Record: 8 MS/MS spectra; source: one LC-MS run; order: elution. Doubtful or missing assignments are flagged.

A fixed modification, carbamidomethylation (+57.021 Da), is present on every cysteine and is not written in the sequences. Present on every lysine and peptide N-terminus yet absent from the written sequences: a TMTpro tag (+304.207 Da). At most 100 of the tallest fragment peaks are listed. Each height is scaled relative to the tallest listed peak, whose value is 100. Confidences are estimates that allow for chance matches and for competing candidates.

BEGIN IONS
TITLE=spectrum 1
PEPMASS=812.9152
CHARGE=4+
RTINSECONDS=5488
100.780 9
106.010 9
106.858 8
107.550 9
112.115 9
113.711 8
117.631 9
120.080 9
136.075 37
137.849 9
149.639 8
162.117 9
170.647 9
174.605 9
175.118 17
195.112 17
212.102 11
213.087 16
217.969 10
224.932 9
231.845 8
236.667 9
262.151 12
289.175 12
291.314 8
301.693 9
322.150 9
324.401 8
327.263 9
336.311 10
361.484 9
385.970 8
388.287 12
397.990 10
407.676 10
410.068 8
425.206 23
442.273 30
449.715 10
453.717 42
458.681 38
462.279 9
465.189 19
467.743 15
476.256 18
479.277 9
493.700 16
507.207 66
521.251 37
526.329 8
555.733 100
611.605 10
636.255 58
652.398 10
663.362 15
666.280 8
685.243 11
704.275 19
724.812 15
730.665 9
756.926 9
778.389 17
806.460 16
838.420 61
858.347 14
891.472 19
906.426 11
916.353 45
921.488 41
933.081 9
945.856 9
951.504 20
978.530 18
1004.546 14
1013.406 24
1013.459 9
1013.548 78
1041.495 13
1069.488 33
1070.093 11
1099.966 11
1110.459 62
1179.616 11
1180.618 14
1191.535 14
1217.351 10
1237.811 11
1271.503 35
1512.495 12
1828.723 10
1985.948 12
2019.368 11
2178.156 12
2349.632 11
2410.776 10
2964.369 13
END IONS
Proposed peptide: SSSTGNLLDKDDLAIPPPDY(ph)GAASR
Chance of being right: 0.99
Modified residues: phosphorylation on Y20 | Bonds covered: 13 of 24 | Order not fixed by the main ion series: S1-S2, S3-N6, L8-D9, L13-A14, P18-D19, Y20-A23
Annotation:
immonium Y	136.075
y1	175.118
y2	262.151
y8^2	458.681
b2	479.277
y9^2	507.207
y10^2	555.733
internal DKD	663.362
y6	704.275
internal DKDD	778.389
b10^2	806.460
b6	838.420
y8	916.353
b12^2	921.488
b7	951.504
b14-18^2	1004.546
y9	1013.406
b14^2	1013.548
b15^2	1070.093
y10	1110.459
b9	1179.616
b9+i	1180.618

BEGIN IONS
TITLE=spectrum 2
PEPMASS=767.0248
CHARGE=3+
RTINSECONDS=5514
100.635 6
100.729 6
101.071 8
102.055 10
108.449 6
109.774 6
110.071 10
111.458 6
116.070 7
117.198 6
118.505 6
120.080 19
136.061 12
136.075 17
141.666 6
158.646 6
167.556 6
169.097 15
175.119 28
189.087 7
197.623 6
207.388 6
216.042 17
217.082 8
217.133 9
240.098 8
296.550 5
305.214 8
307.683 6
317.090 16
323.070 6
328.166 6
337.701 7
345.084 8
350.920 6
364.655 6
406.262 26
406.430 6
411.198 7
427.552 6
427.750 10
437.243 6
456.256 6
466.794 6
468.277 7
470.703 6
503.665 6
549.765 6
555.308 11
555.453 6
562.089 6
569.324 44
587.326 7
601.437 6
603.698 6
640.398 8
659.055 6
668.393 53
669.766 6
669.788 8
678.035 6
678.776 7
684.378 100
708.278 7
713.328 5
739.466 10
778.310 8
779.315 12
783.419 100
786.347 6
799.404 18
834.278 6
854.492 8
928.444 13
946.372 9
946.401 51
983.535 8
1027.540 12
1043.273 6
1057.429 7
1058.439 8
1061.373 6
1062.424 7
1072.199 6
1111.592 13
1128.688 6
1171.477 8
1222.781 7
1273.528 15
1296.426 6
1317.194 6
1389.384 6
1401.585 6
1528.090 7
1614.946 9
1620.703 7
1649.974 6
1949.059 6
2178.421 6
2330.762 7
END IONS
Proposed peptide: TYVDPFTY(ph)EDPNQAVR
Chance of being right: 0.98
Modified residues: phosphorylation on Y8 | Bonds covered: 11 of 15 | Order not fixed by the main ion series: P5-F6, N12-V15
Annotation:
immonium Q	101.071
immonium E	102.055
immonium F	120.080
immonium Y	136.075
y1	175.119
immonium Y(ph)	216.042
cleaved tag	305.214
internal TY(ph)-28	317.090
internal TY(ph)	345.084
b1	406.262
internal PNQA	411.198
y4-17	456.256
b2	569.324
y5	587.326
a3	640.398
b3	668.393
y6	684.378
b4	783.419
y7	799.404
y8	928.444
b6	1027.540
y9	1171.477
y11-18	1401.585

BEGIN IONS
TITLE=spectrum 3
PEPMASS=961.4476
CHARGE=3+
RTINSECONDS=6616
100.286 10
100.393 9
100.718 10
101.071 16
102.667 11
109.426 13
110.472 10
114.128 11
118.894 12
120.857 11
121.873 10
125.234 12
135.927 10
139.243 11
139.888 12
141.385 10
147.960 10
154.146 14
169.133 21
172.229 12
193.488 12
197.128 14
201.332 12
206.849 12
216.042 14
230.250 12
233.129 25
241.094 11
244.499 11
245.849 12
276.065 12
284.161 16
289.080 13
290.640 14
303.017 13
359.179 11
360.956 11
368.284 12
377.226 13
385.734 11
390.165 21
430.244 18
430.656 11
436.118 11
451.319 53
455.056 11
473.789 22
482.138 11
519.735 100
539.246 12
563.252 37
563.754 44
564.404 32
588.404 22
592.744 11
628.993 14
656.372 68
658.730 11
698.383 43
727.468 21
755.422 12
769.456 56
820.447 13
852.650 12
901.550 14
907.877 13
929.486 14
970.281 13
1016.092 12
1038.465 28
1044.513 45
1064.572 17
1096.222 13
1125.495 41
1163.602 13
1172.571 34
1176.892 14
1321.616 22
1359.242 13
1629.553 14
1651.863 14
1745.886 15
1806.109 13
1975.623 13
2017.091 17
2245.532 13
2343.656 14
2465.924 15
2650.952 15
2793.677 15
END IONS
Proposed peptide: GFFICDQPYEPVSPY(ph)SCK
Chance of being right: 0.90
Modified residues: phosphorylation on Y15 | Bonds covered: 10 of 17 | Order not fixed by the main ion series: G1-F3, P8-E10, P11-V12, P14-Y15, S16-C17
Annotation:
immonium Q	101.071
immonium Y(ph)	216.042
internal PVS	284.161
internal PYE	390.165
y1	451.319
y5^2	519.735
y6^2	563.252
y6^2+i	563.754
b3	656.372
y3	698.383
b4	769.456
b5	929.486
y5	1038.465
b6	1044.513
y6	1125.495
b7	1172.571
y8	1321.616

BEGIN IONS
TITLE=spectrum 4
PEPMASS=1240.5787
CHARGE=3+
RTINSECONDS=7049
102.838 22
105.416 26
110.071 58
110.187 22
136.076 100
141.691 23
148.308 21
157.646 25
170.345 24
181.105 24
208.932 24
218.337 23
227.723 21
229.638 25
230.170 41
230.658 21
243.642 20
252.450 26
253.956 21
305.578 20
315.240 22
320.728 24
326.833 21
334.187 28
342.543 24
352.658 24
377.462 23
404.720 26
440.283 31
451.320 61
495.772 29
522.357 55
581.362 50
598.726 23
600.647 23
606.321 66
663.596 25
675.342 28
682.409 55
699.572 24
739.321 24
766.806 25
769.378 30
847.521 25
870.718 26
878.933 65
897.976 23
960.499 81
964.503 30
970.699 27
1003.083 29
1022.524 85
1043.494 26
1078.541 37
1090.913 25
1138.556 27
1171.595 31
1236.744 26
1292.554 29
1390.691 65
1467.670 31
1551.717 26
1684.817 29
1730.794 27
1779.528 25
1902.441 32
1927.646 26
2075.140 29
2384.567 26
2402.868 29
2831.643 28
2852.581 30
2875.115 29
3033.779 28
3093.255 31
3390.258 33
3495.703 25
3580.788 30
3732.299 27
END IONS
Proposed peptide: WDSY(ph)ENLSADGEVLHTQGPVDGSLY(ph)AK
Chance of being right: 0.55
Also possible: WDS(ph)YENLSADGEVLHTQGPVDGSLY(ph)AK, 0.35
Annotation (top candidate):
immonium H	110.071
immonium Y	136.076
y1	451.320
y2	522.357
b2	606.321
b3-18	675.342
y13^2	878.933
y6	1022.524
b7	1292.554
y10	1390.691

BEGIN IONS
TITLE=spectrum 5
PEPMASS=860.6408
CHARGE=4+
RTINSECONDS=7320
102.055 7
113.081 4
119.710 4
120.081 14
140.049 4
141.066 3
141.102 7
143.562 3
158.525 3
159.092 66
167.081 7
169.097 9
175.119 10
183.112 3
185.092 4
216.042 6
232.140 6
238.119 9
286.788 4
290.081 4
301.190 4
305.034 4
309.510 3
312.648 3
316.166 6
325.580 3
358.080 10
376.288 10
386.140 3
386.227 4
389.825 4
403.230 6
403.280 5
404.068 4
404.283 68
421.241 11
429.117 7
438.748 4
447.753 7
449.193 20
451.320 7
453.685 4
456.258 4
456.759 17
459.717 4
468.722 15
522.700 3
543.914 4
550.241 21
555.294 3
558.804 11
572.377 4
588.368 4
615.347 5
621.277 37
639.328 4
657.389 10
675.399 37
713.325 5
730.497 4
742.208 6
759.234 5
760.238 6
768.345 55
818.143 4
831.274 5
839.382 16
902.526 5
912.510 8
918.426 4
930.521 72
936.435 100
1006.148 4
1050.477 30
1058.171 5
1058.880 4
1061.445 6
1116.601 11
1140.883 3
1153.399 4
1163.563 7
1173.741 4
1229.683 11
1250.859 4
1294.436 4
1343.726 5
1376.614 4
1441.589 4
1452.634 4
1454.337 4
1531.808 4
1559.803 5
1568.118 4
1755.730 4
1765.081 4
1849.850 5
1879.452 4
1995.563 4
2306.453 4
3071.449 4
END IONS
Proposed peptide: VPSSPSAWLNSEANY(ph)CELNPAFATGCGR
Chance of being right: 0.98
Modified residues: phosphorylation on Y15 | Bonds covered: 19 of 27 | Order not fixed by the main ion series: P2-S3, P5-A7, S11-E12, A13-Y15, C16-E17, G25-C26
Annotation:
immonium E	102.055
immonium F	120.081
internal PA-28	141.102
immonium W	159.092
internal PS-18	167.081
internal PA	169.097
y1	175.119
internal PS	185.092
immonium Y(ph)	216.042
y2	232.140
internal CE	290.081
internal PAF	316.166
internal NY(ph)	358.080
a1	376.288
internal Y(ph)C	404.068
b1	404.283
internal ANY(ph)	429.117
y4	449.193
y9-18^2	459.717
y9^2	468.722
y5	550.241
internal PSAWL	555.294
b3	588.368
y6	621.277
b4-18	657.389
b4	675.399
y7	768.345
y8	839.382
a7	902.526
b7-18	912.510
y9-18	918.426
b7	930.521
y9	936.435
y10	1050.477
b8	1116.601
y11	1163.563
b9	1229.683
b10	1343.726
y13	1452.634
a12	1531.808
b12	1559.803

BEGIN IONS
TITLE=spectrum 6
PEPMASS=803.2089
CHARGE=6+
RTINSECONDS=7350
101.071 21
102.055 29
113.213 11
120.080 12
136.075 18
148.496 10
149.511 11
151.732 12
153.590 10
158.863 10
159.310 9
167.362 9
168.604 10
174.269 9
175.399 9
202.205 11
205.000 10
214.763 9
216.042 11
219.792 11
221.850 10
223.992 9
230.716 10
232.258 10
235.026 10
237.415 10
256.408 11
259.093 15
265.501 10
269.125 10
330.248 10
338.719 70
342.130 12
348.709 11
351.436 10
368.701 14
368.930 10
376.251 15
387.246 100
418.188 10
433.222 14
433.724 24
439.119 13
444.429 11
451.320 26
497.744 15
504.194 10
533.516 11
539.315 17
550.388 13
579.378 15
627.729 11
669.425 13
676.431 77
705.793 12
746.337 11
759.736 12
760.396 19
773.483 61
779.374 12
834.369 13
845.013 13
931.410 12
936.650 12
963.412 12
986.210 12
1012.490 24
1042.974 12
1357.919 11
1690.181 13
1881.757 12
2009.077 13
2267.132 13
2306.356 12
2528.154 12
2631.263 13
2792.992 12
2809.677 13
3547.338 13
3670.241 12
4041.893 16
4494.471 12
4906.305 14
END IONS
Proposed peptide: AYS(ph)QEEITQGFEETGDTLYAPY(ph)STHFQLQNQPPQK
Chance of being right: 0.25
Also possible: AYS(ph)QEEITQGFEETGDTLY(ph)APYSTHFQLQNQPPQK, 0.25
Annotation (top candidate):
immonium Q	101.071
immonium E	102.055
immonium F	120.080
immonium Y	136.075
immonium Y(ph)	216.042
y3^2	338.719
b1	376.251
y4^2	387.246
y1	451.320
b2	539.315
y2	579.378
y3	676.431
y4	773.483
b4	834.369
b5	963.412

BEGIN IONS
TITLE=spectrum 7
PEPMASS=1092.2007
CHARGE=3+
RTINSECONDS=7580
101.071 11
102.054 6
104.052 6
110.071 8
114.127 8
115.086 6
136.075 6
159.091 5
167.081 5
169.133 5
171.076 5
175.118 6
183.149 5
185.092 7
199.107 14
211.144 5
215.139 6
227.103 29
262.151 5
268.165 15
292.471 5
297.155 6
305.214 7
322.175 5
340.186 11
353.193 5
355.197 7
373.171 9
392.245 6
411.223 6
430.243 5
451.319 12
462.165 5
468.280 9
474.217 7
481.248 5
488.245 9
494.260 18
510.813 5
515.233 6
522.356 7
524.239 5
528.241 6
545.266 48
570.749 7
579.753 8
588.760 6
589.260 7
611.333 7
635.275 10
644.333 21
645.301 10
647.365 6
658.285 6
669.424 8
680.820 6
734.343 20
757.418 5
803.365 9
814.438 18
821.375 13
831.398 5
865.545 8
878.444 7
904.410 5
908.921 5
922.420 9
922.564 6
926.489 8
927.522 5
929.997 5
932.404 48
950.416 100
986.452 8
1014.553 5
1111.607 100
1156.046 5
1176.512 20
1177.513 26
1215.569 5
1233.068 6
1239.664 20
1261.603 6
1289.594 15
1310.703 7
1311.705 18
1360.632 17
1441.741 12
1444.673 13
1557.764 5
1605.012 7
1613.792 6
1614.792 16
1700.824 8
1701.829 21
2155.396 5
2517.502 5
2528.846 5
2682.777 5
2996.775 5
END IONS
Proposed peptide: SY(ph)VSEPELATLSGDMAQPSLGLVGPESR
Chance of being right: 0.99
Modified residues: phosphorylation on Y2 | Bonds covered: 23 of 27 | Order not fixed by the main ion series: P6-E7, T10-L11, G13-D14, P25-E26
Annotation:
immonium Q	101.071
immonium E	102.054
immonium M	104.052
immonium Y	136.075
internal PS-18	167.081
y1	175.118
internal PS	185.092
internal EP-28	199.107
internal TL	215.139
internal EP	227.103
y2	262.151
internal AQP	297.155
cleaved tag	305.214
internal PEL-18	322.175
internal PEL	340.186
internal PSLG	355.197
internal LSGD	373.171
b1	392.245
internal PELA	411.223
internal PSLGL	468.280
y4	488.245
y5-17	528.241
y5	545.266
y12-18^2	611.333
b2	635.275
y6	644.333
b3	734.343
y7	757.418
b4-18	803.365
y8	814.438
b4	821.375
a5	922.420
y9	927.522
b5-18	932.404
b5	950.416
y10	1014.553
y11	1111.607
b7	1176.512
b7+i	1177.513
y12	1239.664
a8	1261.603
b8	1289.594
y13	1310.703
b9	1360.632
y14	1441.741
y16	1613.792
y17	1700.824

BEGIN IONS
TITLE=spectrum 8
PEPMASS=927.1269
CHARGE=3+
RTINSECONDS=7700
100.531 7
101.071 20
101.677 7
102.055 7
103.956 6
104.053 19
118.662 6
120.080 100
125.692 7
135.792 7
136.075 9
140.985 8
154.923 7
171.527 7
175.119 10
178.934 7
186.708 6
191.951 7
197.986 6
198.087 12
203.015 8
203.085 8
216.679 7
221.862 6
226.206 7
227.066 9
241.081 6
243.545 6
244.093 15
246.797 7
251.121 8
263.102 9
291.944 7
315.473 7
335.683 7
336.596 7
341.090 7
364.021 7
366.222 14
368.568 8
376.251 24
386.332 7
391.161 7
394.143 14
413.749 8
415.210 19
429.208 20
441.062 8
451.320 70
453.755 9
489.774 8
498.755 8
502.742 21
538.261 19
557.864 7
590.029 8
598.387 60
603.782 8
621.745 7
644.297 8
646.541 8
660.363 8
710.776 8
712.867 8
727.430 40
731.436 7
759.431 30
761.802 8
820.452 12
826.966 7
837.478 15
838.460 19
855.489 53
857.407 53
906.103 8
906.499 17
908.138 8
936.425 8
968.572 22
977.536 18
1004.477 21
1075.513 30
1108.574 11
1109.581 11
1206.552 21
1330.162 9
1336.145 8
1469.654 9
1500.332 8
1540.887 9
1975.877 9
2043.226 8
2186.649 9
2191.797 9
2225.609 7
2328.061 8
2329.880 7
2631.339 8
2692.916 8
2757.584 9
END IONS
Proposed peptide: ATS(ph)NVFAMFDQSQIQEFK
Chance of being right: 0.60
Also possible: AT(ph)SNVFAMFDQSQIQEFK, 0.40
Annotation (top candidate):
immonium Q	101.071
immonium E	102.055
immonium M	104.053
immonium F	120.080
internal AM	203.085
internal DQ	244.093
internal FD	263.102
b1	376.251
internal FDQ	391.161
internal MFD	394.143
y1	451.320
y2	598.387
b3	644.297
b4-98	660.363
y3	727.430
b5-98	759.431
y4-18	837.478
y4-17	838.460
y4	855.489
b5	857.407
b6-98	906.499
y5	968.572
b7-98	977.536
b6	1004.477
b7	1075.513
b8-98	1108.574
b8-98+i	1109.581
b8	1206.552

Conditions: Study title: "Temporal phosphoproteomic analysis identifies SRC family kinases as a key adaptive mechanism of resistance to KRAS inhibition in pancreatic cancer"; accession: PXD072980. organism=Homo sapiens. The sample: strain: SU.86.86; material: pancreatic cancer cells. Enzyme used for proteolysis: trypsin. The spectra come from Orbitrap Exploris 480, and fragmentation was by HCD.